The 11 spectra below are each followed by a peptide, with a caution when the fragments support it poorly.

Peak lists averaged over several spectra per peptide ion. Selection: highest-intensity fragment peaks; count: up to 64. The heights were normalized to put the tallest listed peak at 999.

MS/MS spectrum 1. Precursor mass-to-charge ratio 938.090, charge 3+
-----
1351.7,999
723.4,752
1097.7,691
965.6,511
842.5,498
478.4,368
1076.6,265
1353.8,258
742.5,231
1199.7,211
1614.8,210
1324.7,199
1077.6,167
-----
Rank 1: SNSRPAQTLAATC(cam)MDDQELTESMQK (90%)
PTMs: carbamidomethylation on C13
Residues the ladder does not order: S1-T8, C13-Q17, E18-L19, T20-K25
Ion assignments:
-----
1351.7,999 n/a
723.4,752 y6
1097.7,691 b11
965.6,511 y8
842.5,498 b8
478.4,368 b9++
1076.6,265 y9-NH3
1353.8,258 n/a
742.5,231 n/a
1199.7,211 n/a
1614.8,210 y13
1324.7,199 b24-H2O++
1077.6,167 y9-NH3 isotope
-----

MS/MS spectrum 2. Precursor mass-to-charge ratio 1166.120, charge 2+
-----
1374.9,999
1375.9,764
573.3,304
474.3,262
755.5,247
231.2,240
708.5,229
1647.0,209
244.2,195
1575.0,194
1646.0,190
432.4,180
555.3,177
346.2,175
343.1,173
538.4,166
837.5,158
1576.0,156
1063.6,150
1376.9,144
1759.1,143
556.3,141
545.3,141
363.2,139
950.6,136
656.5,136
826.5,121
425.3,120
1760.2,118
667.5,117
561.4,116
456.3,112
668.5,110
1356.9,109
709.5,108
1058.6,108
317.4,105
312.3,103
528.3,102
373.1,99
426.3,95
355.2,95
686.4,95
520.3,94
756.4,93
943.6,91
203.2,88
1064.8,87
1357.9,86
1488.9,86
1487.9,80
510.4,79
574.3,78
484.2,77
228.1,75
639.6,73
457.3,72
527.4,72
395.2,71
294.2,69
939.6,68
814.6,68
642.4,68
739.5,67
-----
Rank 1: TEDQVIASIPTILLEFEN(deam)GLK (99%)
PTMs: deamidation on N18
Residues the ladder does not order: T1-E2, T11-I12, G19-K21
Ion assignments:
-----
1374.9,999 y12
1375.9,764 y12 isotope
573.3,304 b5
474.3,262 b4
755.5,247 n/a
231.2,240 b2
708.5,229 y6
1647.0,209 y15 isotope
244.2,195 n/a
1575.0,194 y14
1646.0,190 y15
432.4,180 y4
555.3,177 b5-H2O
346.2,175 b3
343.1,173 n/a
538.4,166 n/a
837.5,158 y7
1576.0,156 y14 isotope
1063.6,150 y9
1376.9,144 n/a
1759.1,143 y16
556.3,141 n/a
545.3,141 a5
363.2,139 n/a
950.6,136 y8
656.5,136 n/a
826.5,121 b8-H2O
425.3,120 n/a
1760.2,118 y16 isotope
667.5,117 n/a
561.4,116 y5
456.3,112 b4-H2O
668.5,110 n/a
1356.9,109 y12-H2O
709.5,108 y6 isotope
1058.6,108 n/a
317.4,105 y3
312.3,103 n/a
528.3,102 n/a
373.1,99 n/a
426.3,95 n/a
355.2,95 n/a
686.4,95 b6
520.3,94 n/a
756.4,93 n/a
943.6,91 n/a
203.2,88 a2
1064.8,87 y9 isotope
1357.9,86 y12-H2O isotope
1488.9,86 y13 isotope
1487.9,80 y13
510.4,79 n/a
574.3,78 b5 isotope
484.2,77 n/a
228.1,75 n/a
639.6,73 y11++
457.3,72 n/a
527.4,72 n/a
395.2,71 n/a
294.2,69 n/a
939.6,68 b9-H2O
814.6,68 y15-H2O++
642.4,68 n/a
739.5,67 b7-H2O
-----

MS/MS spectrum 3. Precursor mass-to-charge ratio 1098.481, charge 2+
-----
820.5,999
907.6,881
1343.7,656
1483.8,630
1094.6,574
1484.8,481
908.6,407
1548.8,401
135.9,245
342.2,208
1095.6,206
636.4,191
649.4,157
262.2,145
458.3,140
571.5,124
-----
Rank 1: SWDFLGM(ox)SYGESPSLSSSSR (90%)
PTMs: oxidation on M7
Residues the ladder does not order: S1-L5, G6-M7, S8-E11, P13-S14, L15-S18, S19-R20
Ion assignments:
-----
820.5,999 y8
907.6,881 y9
1343.7,656 y13
1483.8,630 n/a
1094.6,574 n/a
1484.8,481 n/a
908.6,407 y9 isotope
1548.8,401 n/a
135.9,245 n/a
342.2,208 n/a
1095.6,206 n/a
636.4,191 y6
649.4,157 b5
262.2,145 y2
458.3,140 n/a
571.5,124 n/a
-----

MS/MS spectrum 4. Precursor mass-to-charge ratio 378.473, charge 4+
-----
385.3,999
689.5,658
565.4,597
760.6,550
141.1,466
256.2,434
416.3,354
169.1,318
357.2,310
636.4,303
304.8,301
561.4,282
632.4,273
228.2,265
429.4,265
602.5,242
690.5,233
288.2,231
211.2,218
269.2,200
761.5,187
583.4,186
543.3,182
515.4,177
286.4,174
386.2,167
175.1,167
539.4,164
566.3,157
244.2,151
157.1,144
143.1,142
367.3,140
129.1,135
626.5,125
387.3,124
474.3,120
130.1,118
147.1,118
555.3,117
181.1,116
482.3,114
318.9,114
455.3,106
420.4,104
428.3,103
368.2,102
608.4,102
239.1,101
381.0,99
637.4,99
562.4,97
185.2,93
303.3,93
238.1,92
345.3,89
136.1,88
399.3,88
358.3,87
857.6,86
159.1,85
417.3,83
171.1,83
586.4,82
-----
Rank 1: RVEPTAPASSVLRK (99%)
PTMs: none
Residues the ladder does not order: R1-V2
Ion assignments:
-----
385.3,999 b3
689.5,658 y6
565.4,597 b5-H2O
760.6,550 y7
141.1,466 n/a
256.2,434 b2
416.3,354 y3
169.1,318 n/a
357.2,310 a3
636.4,303 b6-H2O
304.8,301 n/a
561.4,282 n/a
632.4,273 n/a
228.2,265 n/a
429.4,265 y8++
602.5,242 y5
690.5,233 y6 isotope
288.2,231 n/a
211.2,218 n/a
269.2,200 n/a
761.5,187 y7 isotope
583.4,186 b5
543.3,182 n/a
515.4,177 y4
286.4,174 n/a
386.2,167 b3 isotope
175.1,167 n/a
539.4,164 n/a
566.3,157 n/a
244.2,151 n/a
157.1,144 n/a
143.1,142 n/a
367.3,140 b3-H2O or b7-H2O++
129.1,135 a1 or y1-H2O
626.5,125 a6
387.3,124 n/a
474.3,120 n/a
130.1,118 n/a
147.1,118 y1
555.3,117 n/a
181.1,116 n/a
482.3,114 b4
318.9,114 n/a
455.3,106 b9++
420.4,104 n/a
428.3,103 n/a
368.2,102 n/a
608.4,102 n/a
239.1,101 n/a
381.0,99 y7++
637.4,99 n/a
562.4,97 n/a
185.2,93 n/a
303.3,93 y2
238.1,92 n/a
345.3,89 n/a
136.1,88 n/a
399.3,88 y3-NH3
358.3,87 n/a
857.6,86 y8
159.1,85 n/a
417.3,83 y3 isotope
171.1,83 n/a
586.4,82 n/a
-----

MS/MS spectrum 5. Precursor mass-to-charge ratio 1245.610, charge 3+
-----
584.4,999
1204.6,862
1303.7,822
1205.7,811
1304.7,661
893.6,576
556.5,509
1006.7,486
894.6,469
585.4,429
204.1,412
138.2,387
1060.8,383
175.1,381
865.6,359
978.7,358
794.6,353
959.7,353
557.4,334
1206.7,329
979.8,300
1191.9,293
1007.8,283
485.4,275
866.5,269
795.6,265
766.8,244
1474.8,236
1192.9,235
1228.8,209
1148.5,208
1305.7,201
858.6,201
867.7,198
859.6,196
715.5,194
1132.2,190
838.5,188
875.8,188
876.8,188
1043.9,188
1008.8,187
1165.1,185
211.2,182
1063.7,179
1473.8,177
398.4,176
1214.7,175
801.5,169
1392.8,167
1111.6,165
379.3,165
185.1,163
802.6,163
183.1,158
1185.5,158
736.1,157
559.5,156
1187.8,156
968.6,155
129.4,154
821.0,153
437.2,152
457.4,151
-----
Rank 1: RIQSVPLVIGQFM(ox)EM(ox)VDGNN(deam)GIVGSTTGSNYYVR (80%) or RIQSVPLVIGQFM(ox)EM(ox)VDGN(deam)NGIVGSTTGSNYYVR (10%) or RIQSVPLVIGQ(deam)FM(ox)EM(ox)VDGNNGIVGSTTGSNYYVR (5%)
Ion assignments (top candidate):
-----
584.4,999 b5
1204.6,862 y11
1303.7,822 y12
1205.7,811 y11 isotope
1304.7,661 y12 isotope
893.6,576 b8
556.5,509 a5
1006.7,486 b9
894.6,469 n/a
585.4,429 b5 isotope
204.1,412 n/a
138.2,387 n/a
1060.8,383 y9 or y20++
175.1,381 y1
865.6,359 a8
978.7,358 a9 or y19-H2O++
794.6,353 b7
959.7,353 y8
557.4,334 n/a
1206.7,329 n/a
979.8,300 n/a
1191.9,293 b11
1007.8,283 b9 isotope
485.4,275 b4
866.5,269 n/a
795.6,265 n/a
766.8,244 n/a
1474.8,236 n/a
1192.9,235 b11 isotope
1228.8,209 n/a
1148.5,208 n/a
1305.7,201 n/a
858.6,201 y7
867.7,198 n/a
859.6,196 n/a
715.5,194 n/a
1132.2,190 n/a
838.5,188 n/a
875.8,188 n/a
876.8,188 n/a
1043.9,188 n/a
1008.8,187 n/a
1165.1,185 n/a
211.2,182 n/a
1063.7,179 b10
1473.8,177 y14
398.4,176 b3
1214.7,175 n/a
801.5,169 y6
1392.8,167 n/a
1111.6,165 n/a
379.3,165 n/a
185.1,163 n/a
802.6,163 n/a
183.1,158 n/a
1185.5,158 n/a
736.1,157 n/a
559.5,156 n/a
1187.8,156 n/a
968.6,155 n/a
129.4,154 n/a
821.0,153 n/a
437.2,152 y3
457.4,151 a4
-----

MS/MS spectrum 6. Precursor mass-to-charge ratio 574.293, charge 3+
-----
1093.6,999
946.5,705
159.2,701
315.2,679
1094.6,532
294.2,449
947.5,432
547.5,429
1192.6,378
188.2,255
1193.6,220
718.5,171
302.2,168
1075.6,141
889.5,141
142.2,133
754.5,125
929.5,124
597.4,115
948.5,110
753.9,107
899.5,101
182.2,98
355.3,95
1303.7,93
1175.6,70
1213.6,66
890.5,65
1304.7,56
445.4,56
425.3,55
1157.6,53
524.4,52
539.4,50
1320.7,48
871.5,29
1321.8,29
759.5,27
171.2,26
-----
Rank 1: TLSVQVFGGNHSAEFK (99%)
PTMs: none
Residues the ladder does not order: T1-L2, G8-N10, H11-E14, F15-K16
Ion assignments:
-----
1093.6,999 y10
946.5,705 y9
159.2,701 n/a
315.2,679 n/a
1094.6,532 y10 isotope
294.2,449 y2
947.5,432 y9 isotope
547.5,429 y10++
1192.6,378 y11
188.2,255 n/a
1193.6,220 y11 isotope
718.5,171 y6
302.2,168 b3
1075.6,141 y10-H2O
889.5,141 y8 or b9
142.2,133 n/a
754.5,125 n/a
929.5,124 y9-NH3
597.4,115 n/a
948.5,110 n/a
753.9,107 y14++
899.5,101 n/a
182.2,98 n/a
355.3,95 n/a
1303.7,93 y12-NH3
1175.6,70 y11-NH3
1213.6,66 n/a
890.5,65 n/a
1304.7,56 y12-NH3 isotope
445.4,56 n/a
425.3,55 n/a
1157.6,53 n/a
524.4,52 n/a
539.4,50 n/a
1320.7,48 y12
871.5,29 n/a
1321.8,29 y12 isotope
759.5,27 n/a
171.2,26 n/a
-----

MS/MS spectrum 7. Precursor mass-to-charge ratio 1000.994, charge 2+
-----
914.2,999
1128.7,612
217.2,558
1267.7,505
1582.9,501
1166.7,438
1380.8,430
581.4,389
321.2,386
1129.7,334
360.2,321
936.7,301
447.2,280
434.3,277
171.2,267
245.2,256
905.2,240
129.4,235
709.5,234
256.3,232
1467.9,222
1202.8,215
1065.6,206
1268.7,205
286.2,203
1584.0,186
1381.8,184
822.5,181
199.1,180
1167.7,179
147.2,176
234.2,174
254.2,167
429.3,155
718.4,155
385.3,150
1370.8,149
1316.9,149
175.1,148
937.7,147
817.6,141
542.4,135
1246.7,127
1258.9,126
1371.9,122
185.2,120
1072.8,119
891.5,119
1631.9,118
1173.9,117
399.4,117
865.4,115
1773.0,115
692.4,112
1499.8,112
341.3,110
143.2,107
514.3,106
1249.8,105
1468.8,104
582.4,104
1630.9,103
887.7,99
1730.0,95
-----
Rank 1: SSPFN(deam)SLTTENLQFLSSK (98%)
PTMs: deamidation on N5
Residues the ladder does not order: S17-K18
Ion assignments:
-----
914.2,999 y16++
1128.7,612 n/a
217.2,558 y2-NH3
1267.7,505 y11
1582.9,501 y14
1166.7,438 y10
1380.8,430 y12
581.4,389 y5
321.2,386 y3
1129.7,334 n/a
360.2,321 n/a
936.7,301 y8
447.2,280 n/a
434.3,277 y4
171.2,267 n/a
245.2,256 n/a
905.2,240 y16-H2O++
129.4,235 n/a
709.5,234 y6
256.3,232 n/a
1467.9,222 y13
1202.8,215 n/a
1065.6,206 y9
1268.7,205 y11 isotope
286.2,203 n/a
1584.0,186 y14 isotope
1381.8,184 y12 isotope
822.5,181 y7
199.1,180 n/a
1167.7,179 y10 isotope
147.2,176 y1 or a2
234.2,174 y2
254.2,167 b3-H2O
429.3,155 n/a
718.4,155 n/a
385.3,150 n/a
1370.8,149 n/a
1316.9,149 n/a
175.1,148 b2
937.7,147 y8 isotope
817.6,141 b8-H2O
542.4,135 n/a
1246.7,127 n/a
1258.9,126 n/a
1371.9,122 n/a
185.2,120 n/a
1072.8,119 n/a
891.5,119 n/a
1631.9,118 n/a
1173.9,117 n/a
399.4,117 n/a
865.4,115 n/a
1773.0,115 n/a
692.4,112 y6-NH3
1499.8,112 n/a
341.3,110 n/a
143.2,107 n/a
514.3,106 n/a
1249.8,105 n/a
1468.8,104 y13 isotope
582.4,104 y5 isotope
1630.9,103 n/a
887.7,99 n/a
1730.0,95 y15
-----

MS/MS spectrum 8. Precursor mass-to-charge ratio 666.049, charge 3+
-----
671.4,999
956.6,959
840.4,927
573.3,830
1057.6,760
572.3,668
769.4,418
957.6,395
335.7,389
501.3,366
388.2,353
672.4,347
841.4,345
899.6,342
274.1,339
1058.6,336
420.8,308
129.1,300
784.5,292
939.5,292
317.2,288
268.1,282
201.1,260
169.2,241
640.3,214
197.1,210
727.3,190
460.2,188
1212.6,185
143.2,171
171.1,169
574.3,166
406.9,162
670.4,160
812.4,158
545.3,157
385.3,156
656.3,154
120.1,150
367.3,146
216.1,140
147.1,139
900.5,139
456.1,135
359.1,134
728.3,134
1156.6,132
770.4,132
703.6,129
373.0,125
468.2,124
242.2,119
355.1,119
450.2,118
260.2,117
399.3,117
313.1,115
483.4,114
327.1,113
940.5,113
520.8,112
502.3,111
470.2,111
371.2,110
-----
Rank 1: SKEDIPVAVTGDIVALAGLK (99%)
PTMs: none
Residues the ladder does not order: S1-K2, E3-D4
Ion assignments:
-----
671.4,999 y7
956.6,959 y10
840.4,927 b8 or b17++
573.3,830 b5
1057.6,760 y11
572.3,668 y6
769.4,418 b7
957.6,395 y10 isotope
335.7,389 b6++
501.3,366 y5
388.2,353 y4
672.4,347 y7 isotope
841.4,345 n/a
899.6,342 y9
274.1,339 n/a
1058.6,336 y11 isotope
420.8,308 b8++
129.1,300 y1-H2O
784.5,292 y8
939.5,292 b9
317.2,288 y3
268.1,282 n/a
201.1,260 n/a
169.2,241 n/a
640.3,214 n/a
197.1,210 n/a
727.3,190 n/a
460.2,188 b4
1212.6,185 b12
143.2,171 n/a
171.1,169 n/a
574.3,166 b5 isotope
406.9,162 n/a
670.4,160 b6
812.4,158 a8
545.3,157 a5
385.3,156 b7++
656.3,154 n/a
120.1,150 n/a
367.3,146 n/a
216.1,140 b2
147.1,139 y1
900.5,139 y9 isotope
456.1,135 n/a
359.1,134 n/a
728.3,134 n/a
1156.6,132 y12
770.4,132 b7 isotope
703.6,129 n/a
373.0,125 n/a
468.2,124 n/a
242.2,119 y2-H2O
355.1,119 n/a
450.2,118 y9++
260.2,117 y2
399.3,117 n/a
313.1,115 n/a
483.4,114 y5-H2O
327.1,113 b3-H2O
940.5,113 b9 isotope
520.8,112 n/a
502.3,111 y5 isotope
470.2,111 n/a
371.2,110 y4-NH3
-----

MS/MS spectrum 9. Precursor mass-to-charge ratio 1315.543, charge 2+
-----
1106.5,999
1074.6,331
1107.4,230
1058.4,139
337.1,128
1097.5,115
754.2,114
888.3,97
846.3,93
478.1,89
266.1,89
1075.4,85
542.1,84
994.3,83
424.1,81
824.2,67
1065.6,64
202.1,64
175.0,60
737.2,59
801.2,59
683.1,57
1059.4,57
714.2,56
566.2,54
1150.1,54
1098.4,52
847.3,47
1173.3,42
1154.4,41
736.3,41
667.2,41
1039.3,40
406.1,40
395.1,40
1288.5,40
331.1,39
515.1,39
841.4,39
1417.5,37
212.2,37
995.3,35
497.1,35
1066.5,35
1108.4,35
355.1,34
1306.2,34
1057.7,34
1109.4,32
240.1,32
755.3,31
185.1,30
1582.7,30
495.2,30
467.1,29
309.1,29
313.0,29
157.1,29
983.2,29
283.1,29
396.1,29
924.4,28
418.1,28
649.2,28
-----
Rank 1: SNESPPAASAATQ(deam)EDDGLSSGDM(ox)GYR (99%)
PTMs: deamidation on Q13 and oxidation on M23
Residues the ladder does not order: S1-N2, P6-A7, A10-Q13, G17-L18, G21-D22, G24-Y25
Ion assignments:
-----
1106.5,999 y22++
1074.6,331 n/a
1107.4,230 n/a
1058.4,139 y10
337.1,128 n/a
1097.5,115 n/a
754.2,114 b8
888.3,97 y8
846.3,93 n/a
478.1,89 n/a
266.1,89 n/a
1075.4,85 n/a
542.1,84 y4
994.3,83 n/a
424.1,81 n/a
824.2,67 n/a
1065.6,64 n/a
202.1,64 b2
175.0,60 y1
737.2,59 b8-NH3
801.2,59 y7
683.1,57 b7
1059.4,57 y10 isotope
714.2,56 y6
566.2,54 n/a
1150.1,54 n/a
1098.4,52 n/a
847.3,47 n/a
1173.3,42 y11
1154.4,41 n/a
736.3,41 b8-H2O
667.2,41 n/a
1039.3,40 n/a
406.1,40 n/a
395.1,40 y3
1288.5,40 y12
331.1,39 b3
515.1,39 b5
841.4,39 b9
1417.5,37 y13
212.2,37 n/a
995.3,35 n/a
497.1,35 b5-H2O
1066.5,35 n/a
1108.4,35 n/a
355.1,34 n/a
1306.2,34 n/a
1057.7,34 n/a
1109.4,32 n/a
240.1,32 n/a
755.3,31 b8 isotope
185.1,30 b2-NH3
1582.7,30 n/a
495.2,30 n/a
467.1,29 n/a
309.1,29 n/a
313.0,29 b3-H2O
157.1,29 y1-H2O
983.2,29 n/a
283.1,29 n/a
396.1,29 n/a
924.4,28 n/a
418.1,28 b4
649.2,28 n/a
-----

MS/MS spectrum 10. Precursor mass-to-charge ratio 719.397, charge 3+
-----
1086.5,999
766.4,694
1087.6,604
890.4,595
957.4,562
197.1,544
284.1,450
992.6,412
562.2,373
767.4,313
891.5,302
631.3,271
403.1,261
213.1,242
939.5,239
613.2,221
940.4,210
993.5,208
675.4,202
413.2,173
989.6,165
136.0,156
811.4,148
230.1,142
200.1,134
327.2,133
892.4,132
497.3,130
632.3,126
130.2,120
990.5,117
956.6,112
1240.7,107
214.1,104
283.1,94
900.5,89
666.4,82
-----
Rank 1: SPVFVTPTAGIPVSQIWTQK (90%)
PTMs: none
Residues the ladder does not order: S1-V3, F4-T6, P7-A9, S14-Q15, W17-K20
Ion assignments:
-----
1086.5,999 y9
766.4,694 n/a
1087.6,604 y9 isotope
890.4,595 y7
957.4,562 b10
197.1,544 n/a
284.1,450 b3
992.6,412 n/a
562.2,373 y4
767.4,313 n/a
891.5,302 y7 isotope
631.3,271 b6
403.1,261 a4
213.1,242 n/a
939.5,239 b10-H2O
613.2,221 b6-H2O
940.4,210 n/a
993.5,208 n/a
675.4,202 y5
413.2,173 b4-H2O
989.6,165 y8
136.0,156 n/a
811.4,148 b8-H2O
230.1,142 n/a
200.1,134 n/a
327.2,133 n/a
892.4,132 n/a
497.3,130 n/a
632.3,126 b6 isotope
130.2,120 n/a
990.5,117 y8 isotope
956.6,112 n/a
1240.7,107 n/a
214.1,104 n/a
283.1,94 n/a
900.5,89 b9
666.4,82 n/a
-----

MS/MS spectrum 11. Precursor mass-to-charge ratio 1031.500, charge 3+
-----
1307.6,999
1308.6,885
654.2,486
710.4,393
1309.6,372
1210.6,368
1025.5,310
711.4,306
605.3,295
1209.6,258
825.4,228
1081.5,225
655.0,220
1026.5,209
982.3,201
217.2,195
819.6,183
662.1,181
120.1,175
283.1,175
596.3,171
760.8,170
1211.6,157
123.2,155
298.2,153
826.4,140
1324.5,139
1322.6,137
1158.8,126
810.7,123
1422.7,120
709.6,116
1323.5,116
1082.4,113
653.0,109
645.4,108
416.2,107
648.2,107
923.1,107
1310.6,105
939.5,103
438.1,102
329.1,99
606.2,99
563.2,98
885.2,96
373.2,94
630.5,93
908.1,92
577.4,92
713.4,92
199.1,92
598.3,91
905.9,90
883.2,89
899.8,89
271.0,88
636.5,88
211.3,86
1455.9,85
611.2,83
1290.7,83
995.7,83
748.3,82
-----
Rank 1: TDGVDEEHVVQLVDTFPGQ(deam)SIDFFGALR (95%)
PTMs: deamidation on Q19
Protein: Ribulose bisphosphate carboxylase/oxygenase activase, chloroplastic (RCA1, Q9ZT00)
Position in protein: 318-345
Residues the ladder does not order: T1-D2, G3-V4, D5-H8, V13-T15, F16-P17, G18-I21, G25-R28
Ion assignments:
-----
1307.6,999 n/a
1308.6,885 n/a
654.2,486 n/a
710.4,393 y6
1309.6,372 n/a
1210.6,368 n/a
1025.5,310 n/a
711.4,306 n/a
605.3,295 b11++
1209.6,258 b11
825.4,228 y7
1081.5,225 b10
655.0,220 n/a
1026.5,209 n/a
982.3,201 b9
217.2,195 b2
819.6,183 b15++
662.1,181 n/a
120.1,175 immonium F
283.1,175 n/a
596.3,171 n/a
760.8,170 n/a
1211.6,157 y11
123.2,155 n/a
298.2,153 n/a
826.4,140 y7 isotope
1324.5,139 n/a
1322.6,137 b12
1158.8,126 n/a
810.7,123 n/a
1422.7,120 n/a
709.6,116 n/a
1323.5,116 b12 isotope
1082.4,113 b10 isotope
653.0,109 n/a
645.4,108 n/a
416.2,107 y4
648.2,107 n/a
923.1,107 n/a
1310.6,105 n/a
939.5,103 n/a
438.1,102 n/a
329.1,99 n/a
606.2,99 n/a
563.2,98 y5
885.2,96 n/a
373.2,94 b4
630.5,93 n/a
908.1,92 n/a
577.4,92 n/a
713.4,92 n/a
199.1,92 b2-H2O
598.3,91 n/a
905.9,90 n/a
883.2,89 b8
899.8,89 n/a
271.0,88 n/a
636.5,88 n/a
211.3,86 n/a
1455.9,85 n/a
611.2,83 n/a
1290.7,83 y12-H2O
995.7,83 n/a
748.3,82 n/a
-----

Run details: The material is from Zea mays. Which fragmentation method? HCD. The fragment scans are low resolution (about ±0.5 m/z).